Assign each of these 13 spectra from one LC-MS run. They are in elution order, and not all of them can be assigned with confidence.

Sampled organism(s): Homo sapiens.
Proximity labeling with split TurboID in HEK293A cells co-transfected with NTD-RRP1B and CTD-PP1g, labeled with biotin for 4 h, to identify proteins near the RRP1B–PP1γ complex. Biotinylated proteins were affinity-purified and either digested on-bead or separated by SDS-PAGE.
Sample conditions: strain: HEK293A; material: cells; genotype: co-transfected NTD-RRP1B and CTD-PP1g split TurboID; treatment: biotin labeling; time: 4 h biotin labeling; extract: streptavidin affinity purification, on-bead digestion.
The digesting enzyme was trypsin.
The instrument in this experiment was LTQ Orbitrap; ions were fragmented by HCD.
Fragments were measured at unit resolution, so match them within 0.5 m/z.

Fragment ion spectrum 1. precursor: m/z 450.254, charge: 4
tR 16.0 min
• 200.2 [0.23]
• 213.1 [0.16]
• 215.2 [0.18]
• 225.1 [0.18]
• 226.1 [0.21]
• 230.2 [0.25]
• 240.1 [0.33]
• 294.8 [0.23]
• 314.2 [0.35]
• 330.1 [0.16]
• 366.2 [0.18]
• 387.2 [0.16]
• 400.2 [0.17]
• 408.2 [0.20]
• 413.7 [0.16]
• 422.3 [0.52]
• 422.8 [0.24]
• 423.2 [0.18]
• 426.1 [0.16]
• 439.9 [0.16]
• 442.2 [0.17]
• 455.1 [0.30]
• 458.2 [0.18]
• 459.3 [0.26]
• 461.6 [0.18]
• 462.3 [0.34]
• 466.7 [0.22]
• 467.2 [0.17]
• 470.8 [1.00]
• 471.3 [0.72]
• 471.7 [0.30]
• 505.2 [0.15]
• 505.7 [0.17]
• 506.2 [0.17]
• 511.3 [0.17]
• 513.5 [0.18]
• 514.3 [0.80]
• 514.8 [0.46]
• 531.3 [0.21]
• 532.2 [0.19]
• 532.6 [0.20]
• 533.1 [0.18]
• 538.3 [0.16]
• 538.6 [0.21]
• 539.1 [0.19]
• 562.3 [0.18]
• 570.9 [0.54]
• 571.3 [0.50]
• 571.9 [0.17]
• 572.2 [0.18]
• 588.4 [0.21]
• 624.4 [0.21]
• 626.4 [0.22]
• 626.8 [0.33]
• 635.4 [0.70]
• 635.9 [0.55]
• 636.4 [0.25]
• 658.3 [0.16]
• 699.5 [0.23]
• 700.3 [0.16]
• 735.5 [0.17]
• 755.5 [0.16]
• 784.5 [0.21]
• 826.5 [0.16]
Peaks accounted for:
- 215.2: a3
- 225.1: b3-H2O
- 226.1: b3-NH3
- 314.2: y8³⁺ or y2-NH3
- 330.1: b4
- 422.3: y7²⁺
- 459.3: y3
- 470.8: y8²⁺
- 511.3: b6-H2O
- 570.9: y10²⁺
- 588.4: y4
- 635.4: y11²⁺
- 658.3: b7
- 699.5: y12²⁺
- 755.5: y6-NH3
What it could be:
  GQGSAKELSPAALEKRR (secure)
Bond coverage: 8 of 16

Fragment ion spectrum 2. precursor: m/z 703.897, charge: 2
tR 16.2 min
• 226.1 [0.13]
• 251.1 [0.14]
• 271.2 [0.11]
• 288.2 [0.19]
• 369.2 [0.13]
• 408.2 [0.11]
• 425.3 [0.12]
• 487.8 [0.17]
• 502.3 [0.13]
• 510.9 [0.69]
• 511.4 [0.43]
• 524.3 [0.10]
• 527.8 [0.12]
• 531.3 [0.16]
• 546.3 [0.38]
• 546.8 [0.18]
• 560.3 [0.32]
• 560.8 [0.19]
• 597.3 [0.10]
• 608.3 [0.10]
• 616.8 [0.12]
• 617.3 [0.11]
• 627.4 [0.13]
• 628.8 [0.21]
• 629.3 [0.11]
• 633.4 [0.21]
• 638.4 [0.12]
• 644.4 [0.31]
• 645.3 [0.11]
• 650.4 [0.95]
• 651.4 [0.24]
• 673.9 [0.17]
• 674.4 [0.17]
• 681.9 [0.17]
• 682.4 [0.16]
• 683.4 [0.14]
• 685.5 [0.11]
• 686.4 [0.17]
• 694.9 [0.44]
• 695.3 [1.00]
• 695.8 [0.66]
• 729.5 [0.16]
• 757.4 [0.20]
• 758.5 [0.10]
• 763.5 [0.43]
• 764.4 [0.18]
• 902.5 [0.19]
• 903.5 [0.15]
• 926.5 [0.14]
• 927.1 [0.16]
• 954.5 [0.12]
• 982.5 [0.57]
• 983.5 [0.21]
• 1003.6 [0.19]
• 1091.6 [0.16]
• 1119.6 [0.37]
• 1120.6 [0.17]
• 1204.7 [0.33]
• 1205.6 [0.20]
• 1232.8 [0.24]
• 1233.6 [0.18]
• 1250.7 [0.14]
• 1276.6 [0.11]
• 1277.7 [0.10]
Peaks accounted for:
- 271.2: y2-NH3
- 288.2: y2
- 369.2: b4-H2O
- 408.2: y3-NH3
- 425.3: y3
- 510.9: y8²⁺
- 560.3: b10²⁺
- 627.4: b6-NH3
- 633.4: y5-NH3
- 644.4: b6
- 645.3: b6 13C
- 650.4: y5
- 651.4: y5 13C
- 695.3: precursor-H2O²⁺
- 695.8: precursor-NH3²⁺
- 757.4: b7
- 758.5: b7 13C
- 763.5: y6
- 764.4: y6 13C
- 982.5: b9
- 983.5: b9 13C
- 1003.6: y8-NH3
- 1091.6: a10
- 1119.6: b10
- 1120.6: b10 13C
- 1232.8: b11
- 1233.6: b11 13C
- 1276.6: y11-NH3
- 1277.7: y11-NH3 13C
What it could be:
  LGSETRLPQHIR (secure)
Bond coverage: 6 of 11

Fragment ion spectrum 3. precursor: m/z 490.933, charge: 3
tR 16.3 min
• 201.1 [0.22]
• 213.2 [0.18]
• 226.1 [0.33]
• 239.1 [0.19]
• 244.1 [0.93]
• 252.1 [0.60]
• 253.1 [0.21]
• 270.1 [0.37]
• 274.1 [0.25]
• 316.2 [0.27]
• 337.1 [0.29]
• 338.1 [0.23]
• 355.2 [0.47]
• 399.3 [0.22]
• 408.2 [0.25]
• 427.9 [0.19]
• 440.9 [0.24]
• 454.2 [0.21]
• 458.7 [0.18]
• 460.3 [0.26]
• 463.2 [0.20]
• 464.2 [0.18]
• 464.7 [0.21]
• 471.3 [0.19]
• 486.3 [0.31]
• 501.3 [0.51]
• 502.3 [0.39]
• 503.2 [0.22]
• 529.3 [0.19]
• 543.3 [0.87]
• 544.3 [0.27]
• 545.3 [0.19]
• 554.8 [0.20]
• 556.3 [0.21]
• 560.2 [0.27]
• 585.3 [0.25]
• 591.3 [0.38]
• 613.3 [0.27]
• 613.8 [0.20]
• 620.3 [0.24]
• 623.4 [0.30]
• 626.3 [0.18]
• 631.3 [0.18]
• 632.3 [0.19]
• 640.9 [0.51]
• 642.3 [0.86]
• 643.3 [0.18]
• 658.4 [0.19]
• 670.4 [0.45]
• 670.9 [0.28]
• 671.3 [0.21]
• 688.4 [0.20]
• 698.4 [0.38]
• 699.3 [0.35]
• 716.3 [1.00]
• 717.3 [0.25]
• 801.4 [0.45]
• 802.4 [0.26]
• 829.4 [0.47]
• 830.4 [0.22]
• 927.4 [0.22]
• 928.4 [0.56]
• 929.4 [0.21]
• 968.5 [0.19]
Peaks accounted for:
- 226.1: y2-H2O
- 244.1: y2
- 464.7: b9²⁺
- 486.3: y4
- 543.3: y5
- 544.3: y5 13C
- 560.2: b5
- 585.3: y11²⁺
- 613.3: y12²⁺
- 642.3: y6
- 643.3: y6 13C
- 670.4: y13²⁺
- 716.3: b7
- 717.3: b7 13C
- 829.4: b8
- 830.4: b8 13C
- 928.4: b9
- 929.4: b9 13C
What it could be:
  MNGRTVGIVGNQPK (secure)
Bond coverage: 9 of 13

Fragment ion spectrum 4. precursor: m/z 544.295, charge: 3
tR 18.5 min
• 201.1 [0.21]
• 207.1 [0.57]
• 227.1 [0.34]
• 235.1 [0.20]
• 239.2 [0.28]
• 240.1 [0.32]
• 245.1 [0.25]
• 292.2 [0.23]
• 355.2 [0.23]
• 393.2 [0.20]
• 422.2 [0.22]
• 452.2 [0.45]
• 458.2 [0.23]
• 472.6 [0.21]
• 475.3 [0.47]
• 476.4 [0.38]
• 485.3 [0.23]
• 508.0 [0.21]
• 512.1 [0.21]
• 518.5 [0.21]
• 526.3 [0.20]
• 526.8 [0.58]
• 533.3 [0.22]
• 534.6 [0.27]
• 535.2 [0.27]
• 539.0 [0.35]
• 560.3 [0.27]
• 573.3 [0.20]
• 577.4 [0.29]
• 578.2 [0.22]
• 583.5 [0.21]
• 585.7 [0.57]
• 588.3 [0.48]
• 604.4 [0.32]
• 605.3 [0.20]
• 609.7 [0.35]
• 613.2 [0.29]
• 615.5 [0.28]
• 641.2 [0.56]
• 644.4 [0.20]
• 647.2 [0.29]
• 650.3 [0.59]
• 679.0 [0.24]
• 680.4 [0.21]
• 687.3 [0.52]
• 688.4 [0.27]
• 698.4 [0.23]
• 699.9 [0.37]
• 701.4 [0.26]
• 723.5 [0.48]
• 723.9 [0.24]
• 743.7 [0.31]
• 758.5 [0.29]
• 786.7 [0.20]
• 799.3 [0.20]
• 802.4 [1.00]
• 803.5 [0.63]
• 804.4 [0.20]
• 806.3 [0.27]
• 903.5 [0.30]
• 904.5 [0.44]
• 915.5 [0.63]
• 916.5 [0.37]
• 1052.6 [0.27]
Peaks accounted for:
- 458.2: y7²⁺ or y3-NH3
- 472.6: b8²⁺
- 475.3: y3
- 526.8: y8²⁺
- 577.4: y9²⁺
- 588.3: y4
- 641.2: y10²⁺
- 687.3: y5
- 688.4: y5 13C
- 802.4: y6
- 803.5: y6 13C
- 915.5: y7
- 916.5: y7 13C
- 1052.6: y8
What it could be:
  SVYKTHIDVIHYR (secure)
Bond coverage: 8 of 12

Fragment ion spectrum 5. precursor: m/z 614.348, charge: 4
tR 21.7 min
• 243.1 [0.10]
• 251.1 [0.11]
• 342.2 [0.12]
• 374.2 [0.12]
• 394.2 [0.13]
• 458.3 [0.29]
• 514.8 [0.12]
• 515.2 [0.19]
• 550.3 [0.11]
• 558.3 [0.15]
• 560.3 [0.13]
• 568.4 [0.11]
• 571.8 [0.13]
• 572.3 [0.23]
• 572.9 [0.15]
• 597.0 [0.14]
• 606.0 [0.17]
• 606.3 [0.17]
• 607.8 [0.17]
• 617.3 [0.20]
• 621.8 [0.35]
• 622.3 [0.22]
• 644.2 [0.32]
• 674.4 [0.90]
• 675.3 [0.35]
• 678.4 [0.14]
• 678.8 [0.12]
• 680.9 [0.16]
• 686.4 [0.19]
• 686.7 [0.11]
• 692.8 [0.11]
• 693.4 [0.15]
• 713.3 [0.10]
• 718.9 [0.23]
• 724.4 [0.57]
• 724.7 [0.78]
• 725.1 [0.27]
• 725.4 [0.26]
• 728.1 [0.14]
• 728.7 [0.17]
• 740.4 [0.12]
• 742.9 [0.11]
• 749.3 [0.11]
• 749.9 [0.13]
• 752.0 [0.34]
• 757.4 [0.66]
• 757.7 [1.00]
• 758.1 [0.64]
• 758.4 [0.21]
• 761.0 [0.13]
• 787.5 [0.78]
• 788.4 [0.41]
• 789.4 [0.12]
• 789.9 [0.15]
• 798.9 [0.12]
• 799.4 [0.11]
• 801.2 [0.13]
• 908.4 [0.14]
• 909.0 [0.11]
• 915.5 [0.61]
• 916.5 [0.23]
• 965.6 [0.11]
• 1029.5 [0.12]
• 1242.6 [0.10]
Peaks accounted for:
- 374.2: y3
- 458.3: y9²⁺
- 514.8: y10²⁺
- 560.3: y5
- 606.3: y16³⁺
- 617.3: y6
- 622.3: b6-NH3
- 644.2: y17³⁺
- 674.4: y7
- 675.3: y7 13C
- 686.7: y18³⁺
- 724.7: y19³⁺
- 757.7: y20³⁺
- 787.5: y8
- 788.4: y8 13C
- 908.4: y16²⁺
- 915.5: y9
- 916.5: y9 13C
- 1029.5: y18²⁺
What it could be:
  ALVNQLHERVEHIKLGGGEKAR (secure)
Bond coverage: 12 of 21

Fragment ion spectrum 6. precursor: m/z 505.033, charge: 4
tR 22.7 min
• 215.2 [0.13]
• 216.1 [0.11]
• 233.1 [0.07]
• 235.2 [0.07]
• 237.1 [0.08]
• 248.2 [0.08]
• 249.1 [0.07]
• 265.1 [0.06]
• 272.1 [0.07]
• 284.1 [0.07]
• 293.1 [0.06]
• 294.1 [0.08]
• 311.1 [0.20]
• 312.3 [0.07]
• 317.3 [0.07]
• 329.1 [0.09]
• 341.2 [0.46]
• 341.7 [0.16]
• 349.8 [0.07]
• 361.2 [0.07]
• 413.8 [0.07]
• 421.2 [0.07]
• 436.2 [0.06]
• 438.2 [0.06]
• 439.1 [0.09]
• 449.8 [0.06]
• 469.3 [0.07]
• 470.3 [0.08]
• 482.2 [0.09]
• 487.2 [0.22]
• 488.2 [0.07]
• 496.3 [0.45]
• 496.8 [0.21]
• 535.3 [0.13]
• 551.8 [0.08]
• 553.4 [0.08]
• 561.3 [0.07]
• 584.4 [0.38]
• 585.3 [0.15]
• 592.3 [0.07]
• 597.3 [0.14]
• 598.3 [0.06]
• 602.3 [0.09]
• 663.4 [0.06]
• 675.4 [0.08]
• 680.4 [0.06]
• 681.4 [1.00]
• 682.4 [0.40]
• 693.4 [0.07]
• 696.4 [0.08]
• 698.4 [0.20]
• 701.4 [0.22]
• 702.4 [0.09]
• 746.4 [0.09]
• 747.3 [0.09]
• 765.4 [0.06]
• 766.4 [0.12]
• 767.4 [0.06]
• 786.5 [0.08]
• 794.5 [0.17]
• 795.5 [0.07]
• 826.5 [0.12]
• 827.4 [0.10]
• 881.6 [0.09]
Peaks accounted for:
- 284.1: b3-H2O
- 294.1: b5²⁺
- 341.2: y3-H2O
- 470.3: y8²⁺
- 551.8: y9²⁺
- 561.3: y5
- 602.3: y10²⁺
- 680.4: y6-H2O
- 681.4: y6-NH3
- 682.4: y6-NH3 13C
- 698.4: y6
- 701.4: b6
- 702.4: b6 13C
- 786.5: b13²⁺ or a7
- 826.5: y7
What it could be:
  STIRENITYLKHDSVLK (secure)
Bond coverage: 8 of 16

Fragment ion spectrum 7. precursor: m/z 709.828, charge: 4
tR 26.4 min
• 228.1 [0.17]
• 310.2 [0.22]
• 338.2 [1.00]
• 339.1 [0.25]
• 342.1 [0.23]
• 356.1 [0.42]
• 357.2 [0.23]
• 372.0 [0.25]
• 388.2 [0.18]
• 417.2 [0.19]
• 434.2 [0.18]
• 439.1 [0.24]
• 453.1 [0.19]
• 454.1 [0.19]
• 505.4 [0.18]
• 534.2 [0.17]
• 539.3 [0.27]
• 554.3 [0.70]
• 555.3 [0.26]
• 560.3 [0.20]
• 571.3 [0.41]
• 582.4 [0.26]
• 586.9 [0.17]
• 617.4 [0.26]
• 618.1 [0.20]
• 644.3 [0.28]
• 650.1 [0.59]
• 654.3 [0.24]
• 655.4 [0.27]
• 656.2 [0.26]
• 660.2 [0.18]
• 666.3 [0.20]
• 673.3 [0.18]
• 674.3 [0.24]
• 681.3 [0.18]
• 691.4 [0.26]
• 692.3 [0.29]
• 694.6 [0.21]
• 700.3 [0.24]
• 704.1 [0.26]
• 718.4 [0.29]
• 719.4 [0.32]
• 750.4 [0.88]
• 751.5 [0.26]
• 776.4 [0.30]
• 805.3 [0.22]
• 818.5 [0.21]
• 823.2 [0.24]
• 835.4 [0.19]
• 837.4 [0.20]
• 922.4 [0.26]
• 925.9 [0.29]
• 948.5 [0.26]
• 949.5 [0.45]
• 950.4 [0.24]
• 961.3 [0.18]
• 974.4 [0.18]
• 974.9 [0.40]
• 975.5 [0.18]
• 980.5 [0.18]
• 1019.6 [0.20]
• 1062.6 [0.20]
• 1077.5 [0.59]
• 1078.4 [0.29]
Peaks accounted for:
- 554.3: y5
- 555.3: y5 13C
- 650.1: y19³⁺
- 673.3: y6-H2O
- 674.3: y6-NH3
- 691.4: y6
- 776.4: b7
- 835.4: y8
- 837.4: b15²⁺
- 922.4: y9
- 925.9: y18²⁺
- 974.9: y19²⁺
- 1019.6: y10
What it could be:
  EM[Oxidation]LESAVLPPEDMSQSGPSGSHPQGPR (probable)
Bond coverage: 9 of 26

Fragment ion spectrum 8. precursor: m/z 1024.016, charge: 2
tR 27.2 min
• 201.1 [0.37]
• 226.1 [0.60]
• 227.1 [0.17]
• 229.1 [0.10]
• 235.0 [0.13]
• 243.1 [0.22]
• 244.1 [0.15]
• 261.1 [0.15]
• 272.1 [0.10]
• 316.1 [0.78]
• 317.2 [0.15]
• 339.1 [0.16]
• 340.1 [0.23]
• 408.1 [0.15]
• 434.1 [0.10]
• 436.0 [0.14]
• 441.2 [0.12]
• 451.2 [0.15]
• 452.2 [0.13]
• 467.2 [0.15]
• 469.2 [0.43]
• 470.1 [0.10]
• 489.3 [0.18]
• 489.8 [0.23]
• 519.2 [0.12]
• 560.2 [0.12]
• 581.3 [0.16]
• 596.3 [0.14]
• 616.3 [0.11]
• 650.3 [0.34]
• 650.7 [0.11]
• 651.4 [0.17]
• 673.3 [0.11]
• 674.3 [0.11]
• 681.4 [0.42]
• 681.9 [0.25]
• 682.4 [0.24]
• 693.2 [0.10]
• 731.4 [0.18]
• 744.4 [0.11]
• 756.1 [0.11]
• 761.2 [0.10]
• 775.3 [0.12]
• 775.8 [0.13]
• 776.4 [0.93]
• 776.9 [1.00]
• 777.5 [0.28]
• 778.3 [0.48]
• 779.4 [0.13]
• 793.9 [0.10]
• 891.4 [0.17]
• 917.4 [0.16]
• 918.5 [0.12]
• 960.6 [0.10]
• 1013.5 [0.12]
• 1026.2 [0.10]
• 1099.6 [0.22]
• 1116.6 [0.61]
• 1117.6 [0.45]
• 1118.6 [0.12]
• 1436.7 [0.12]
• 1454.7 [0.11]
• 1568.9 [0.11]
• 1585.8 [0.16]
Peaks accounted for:
- 201.1: b2
- 243.1: y2-H2O
- 261.1: y2
- 316.1: b3
- 408.1: y3
- 519.2: y4-NH3
- 560.2: b5
- 650.3: y5
- 744.4: y12²⁺
- 778.3: y6
- 779.4: y6 13C
- 891.4: y7
- 1116.6: y9
- 1117.6: y9 13C
What it could be:
  SLDFPQNEPQIKNQFNK (secure)
Bond coverage: 9 of 16

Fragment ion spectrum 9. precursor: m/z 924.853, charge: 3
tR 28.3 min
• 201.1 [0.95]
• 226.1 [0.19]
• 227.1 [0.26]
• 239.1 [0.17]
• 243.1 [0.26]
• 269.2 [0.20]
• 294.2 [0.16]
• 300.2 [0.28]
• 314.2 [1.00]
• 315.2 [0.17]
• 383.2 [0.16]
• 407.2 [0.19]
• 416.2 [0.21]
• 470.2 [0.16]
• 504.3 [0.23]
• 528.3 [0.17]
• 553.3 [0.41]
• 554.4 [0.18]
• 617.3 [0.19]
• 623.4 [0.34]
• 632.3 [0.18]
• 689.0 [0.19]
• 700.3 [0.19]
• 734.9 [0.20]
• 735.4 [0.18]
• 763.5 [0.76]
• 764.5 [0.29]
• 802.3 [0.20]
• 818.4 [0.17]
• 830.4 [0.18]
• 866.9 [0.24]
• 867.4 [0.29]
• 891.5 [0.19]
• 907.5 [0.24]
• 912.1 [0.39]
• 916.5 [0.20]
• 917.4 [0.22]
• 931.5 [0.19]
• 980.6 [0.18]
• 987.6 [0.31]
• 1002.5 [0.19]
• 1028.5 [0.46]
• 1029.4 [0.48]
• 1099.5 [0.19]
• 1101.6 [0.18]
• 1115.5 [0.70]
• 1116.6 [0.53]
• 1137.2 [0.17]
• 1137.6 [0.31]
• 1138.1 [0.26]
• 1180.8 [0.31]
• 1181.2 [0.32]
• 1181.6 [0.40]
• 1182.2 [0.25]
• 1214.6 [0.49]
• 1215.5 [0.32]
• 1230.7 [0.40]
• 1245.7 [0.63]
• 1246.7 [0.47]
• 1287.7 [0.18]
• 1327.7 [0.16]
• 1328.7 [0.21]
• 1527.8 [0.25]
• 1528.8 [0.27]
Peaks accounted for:
- 201.1: b2
- 243.1: y2-NH3
- 314.2: b3
- 416.2: y4
- 470.2: b10²⁺
- 553.3: y5
- 554.4: y5 13C
- 623.4: y11²⁺
- 763.5: y7
- 830.4: y15-H2O²⁺
- 891.5: y8
- 917.4: y16²⁺
- 1101.6: b21-H2O²⁺
- 1137.6: y21²⁺
- 1180.8: y22²⁺
- 1230.7: y23²⁺
- 1245.7: y11
- 1246.7: y11 13C
- 1527.8: b15
- 1528.8: b15 13C
What it could be:
  SILVSPTGPSRVAFDPEQKPLHGVLK (probable)
Bond coverage: 10 of 25

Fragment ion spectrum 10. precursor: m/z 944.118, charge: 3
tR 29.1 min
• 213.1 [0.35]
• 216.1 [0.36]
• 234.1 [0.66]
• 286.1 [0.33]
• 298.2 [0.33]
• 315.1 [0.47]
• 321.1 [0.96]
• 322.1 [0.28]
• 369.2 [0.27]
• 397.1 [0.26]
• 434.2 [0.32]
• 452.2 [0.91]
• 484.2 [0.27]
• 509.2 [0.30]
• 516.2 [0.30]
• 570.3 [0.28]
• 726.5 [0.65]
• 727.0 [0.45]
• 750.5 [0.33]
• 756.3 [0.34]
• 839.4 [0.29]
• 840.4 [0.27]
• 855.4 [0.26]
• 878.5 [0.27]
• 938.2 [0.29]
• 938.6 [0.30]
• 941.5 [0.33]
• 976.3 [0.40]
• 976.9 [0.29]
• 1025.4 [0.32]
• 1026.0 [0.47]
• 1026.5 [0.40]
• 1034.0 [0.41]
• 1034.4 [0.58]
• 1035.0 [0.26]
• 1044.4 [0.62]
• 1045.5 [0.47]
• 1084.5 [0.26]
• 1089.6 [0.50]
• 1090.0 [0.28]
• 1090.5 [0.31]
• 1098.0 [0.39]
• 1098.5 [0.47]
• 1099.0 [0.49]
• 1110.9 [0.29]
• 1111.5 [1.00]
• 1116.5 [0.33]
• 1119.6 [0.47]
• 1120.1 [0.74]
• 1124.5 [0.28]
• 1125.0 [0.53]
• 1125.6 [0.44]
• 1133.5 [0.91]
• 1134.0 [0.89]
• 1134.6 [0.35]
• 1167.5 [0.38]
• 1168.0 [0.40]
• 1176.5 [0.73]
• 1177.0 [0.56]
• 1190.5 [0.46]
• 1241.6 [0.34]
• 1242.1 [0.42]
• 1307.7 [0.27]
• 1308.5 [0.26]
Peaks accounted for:
- 234.1: y2
- 315.1: b3
- 321.1: y3
- 397.1: b4-NH3
- 452.2: y4
- 756.3: b19³⁺ or b7-NH3
- 839.4: y21³⁺
- 878.5: y8
- 938.2: precursor-H2O³⁺
- 976.9: b16²⁺
- 1034.4: b17²⁺
- 1044.4: b9
- 1045.5: b9 13C
- 1098.0: b18²⁺
- 1124.5: b19-H2O²⁺
- 1133.5: b19²⁺
- 1190.5: b20²⁺
What it could be:
  QADVFPDRDHFGRTFYNQAIMSSK (probable)
Bond coverage: 9 of 23

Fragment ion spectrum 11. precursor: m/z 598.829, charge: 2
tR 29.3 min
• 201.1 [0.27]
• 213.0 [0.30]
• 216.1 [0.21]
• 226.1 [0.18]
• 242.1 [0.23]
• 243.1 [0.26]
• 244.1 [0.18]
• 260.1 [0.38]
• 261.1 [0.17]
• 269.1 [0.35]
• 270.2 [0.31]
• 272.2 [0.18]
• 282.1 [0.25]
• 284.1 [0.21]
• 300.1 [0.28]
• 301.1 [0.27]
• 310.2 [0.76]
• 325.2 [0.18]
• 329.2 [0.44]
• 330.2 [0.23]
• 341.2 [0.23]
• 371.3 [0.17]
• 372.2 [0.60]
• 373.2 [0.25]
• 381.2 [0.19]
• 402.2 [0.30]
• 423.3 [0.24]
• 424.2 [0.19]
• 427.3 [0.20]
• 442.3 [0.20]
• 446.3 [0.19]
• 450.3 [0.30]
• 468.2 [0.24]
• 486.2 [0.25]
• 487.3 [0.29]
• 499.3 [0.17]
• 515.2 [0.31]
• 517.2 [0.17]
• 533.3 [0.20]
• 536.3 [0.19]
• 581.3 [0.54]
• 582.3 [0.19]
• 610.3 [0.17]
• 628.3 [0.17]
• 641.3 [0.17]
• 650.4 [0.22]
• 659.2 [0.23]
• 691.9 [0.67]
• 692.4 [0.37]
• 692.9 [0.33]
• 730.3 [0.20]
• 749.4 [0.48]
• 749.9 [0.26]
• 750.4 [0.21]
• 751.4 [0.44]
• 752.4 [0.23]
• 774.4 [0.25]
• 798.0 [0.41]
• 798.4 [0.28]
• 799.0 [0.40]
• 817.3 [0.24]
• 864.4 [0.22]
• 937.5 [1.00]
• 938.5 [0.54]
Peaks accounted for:
- 242.1: b2-H2O
- 243.1: b2-NH3
- 260.1: b2
- 269.1: y4²⁺
- 310.2: y2
- 423.3: y3
- 446.3: b3
- 533.3: y8²⁺
- 536.3: y4
- 650.4: y5
- 751.4: y6
- 752.4: y6 13C
- 774.4: b6
- 937.5: y7
- 938.5: y7 13C
What it could be:
  MKWTNLLYK (secure)
Bond coverage: 7 of 8

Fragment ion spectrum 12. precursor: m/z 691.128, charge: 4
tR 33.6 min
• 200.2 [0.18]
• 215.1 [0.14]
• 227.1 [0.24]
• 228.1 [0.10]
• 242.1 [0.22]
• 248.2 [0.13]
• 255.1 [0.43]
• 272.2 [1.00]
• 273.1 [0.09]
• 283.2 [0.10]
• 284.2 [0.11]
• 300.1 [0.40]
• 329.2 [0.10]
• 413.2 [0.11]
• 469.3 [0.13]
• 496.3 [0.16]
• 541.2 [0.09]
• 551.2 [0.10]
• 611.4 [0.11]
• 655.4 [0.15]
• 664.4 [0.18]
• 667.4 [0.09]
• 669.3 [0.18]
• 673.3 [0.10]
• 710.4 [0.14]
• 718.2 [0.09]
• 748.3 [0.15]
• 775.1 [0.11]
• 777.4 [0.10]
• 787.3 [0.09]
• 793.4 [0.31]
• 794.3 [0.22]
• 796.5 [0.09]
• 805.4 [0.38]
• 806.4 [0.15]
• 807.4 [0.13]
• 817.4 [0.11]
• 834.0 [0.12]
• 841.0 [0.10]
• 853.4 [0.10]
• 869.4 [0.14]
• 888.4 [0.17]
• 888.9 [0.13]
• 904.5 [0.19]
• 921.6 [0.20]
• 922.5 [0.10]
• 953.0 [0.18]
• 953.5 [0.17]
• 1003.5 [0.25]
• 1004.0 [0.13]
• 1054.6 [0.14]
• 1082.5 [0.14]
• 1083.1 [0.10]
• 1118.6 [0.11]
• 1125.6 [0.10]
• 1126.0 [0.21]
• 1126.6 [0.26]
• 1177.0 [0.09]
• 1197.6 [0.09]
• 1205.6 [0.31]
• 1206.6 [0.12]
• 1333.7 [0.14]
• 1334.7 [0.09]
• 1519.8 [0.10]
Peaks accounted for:
- 242.1: b2
- 413.2: b7²⁺
- 551.2: y4
- 655.4: y11²⁺
- 664.4: y5
- 669.3: b12²⁺ or a6
- 777.4: y13²⁺
- 793.4: y6
- 834.0: y14²⁺
- 841.0: y22³⁺
- 869.4: y15²⁺
- 904.5: y7-NH3
- 921.6: y7
- 922.5: y7 13C
- 1125.6: y9
What it could be:
  LQTPKEKAQALEDLAGFKELFQTR (secure)
Bond coverage: 11 of 23

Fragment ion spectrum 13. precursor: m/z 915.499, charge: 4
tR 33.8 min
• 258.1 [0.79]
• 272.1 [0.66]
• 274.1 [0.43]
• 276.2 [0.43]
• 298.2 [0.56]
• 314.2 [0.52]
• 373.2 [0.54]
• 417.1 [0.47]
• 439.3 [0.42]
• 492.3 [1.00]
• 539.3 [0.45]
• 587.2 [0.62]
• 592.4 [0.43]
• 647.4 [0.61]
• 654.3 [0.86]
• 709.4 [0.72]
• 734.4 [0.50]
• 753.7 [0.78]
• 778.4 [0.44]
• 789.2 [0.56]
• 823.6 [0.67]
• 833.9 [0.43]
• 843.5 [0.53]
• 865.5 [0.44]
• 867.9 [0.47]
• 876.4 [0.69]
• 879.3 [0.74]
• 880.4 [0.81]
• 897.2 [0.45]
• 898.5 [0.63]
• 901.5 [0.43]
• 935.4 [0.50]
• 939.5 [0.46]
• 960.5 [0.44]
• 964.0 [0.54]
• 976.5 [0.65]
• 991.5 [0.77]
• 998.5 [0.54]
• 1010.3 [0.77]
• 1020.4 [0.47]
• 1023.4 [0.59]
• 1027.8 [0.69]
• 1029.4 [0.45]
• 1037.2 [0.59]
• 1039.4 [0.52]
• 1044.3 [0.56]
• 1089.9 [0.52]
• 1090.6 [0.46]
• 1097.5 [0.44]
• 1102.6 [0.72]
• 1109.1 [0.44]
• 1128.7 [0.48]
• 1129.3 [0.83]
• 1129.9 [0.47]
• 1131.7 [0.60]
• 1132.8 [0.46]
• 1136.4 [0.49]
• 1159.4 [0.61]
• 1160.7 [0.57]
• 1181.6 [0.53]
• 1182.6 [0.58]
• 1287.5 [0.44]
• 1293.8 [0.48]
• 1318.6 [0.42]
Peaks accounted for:
- 867.9: b16²⁺
- 1160.7: b11
What it could be:
  LNTRLPGDVPPVKHPLQKYAPSSLYPSSLQAER (uncertain)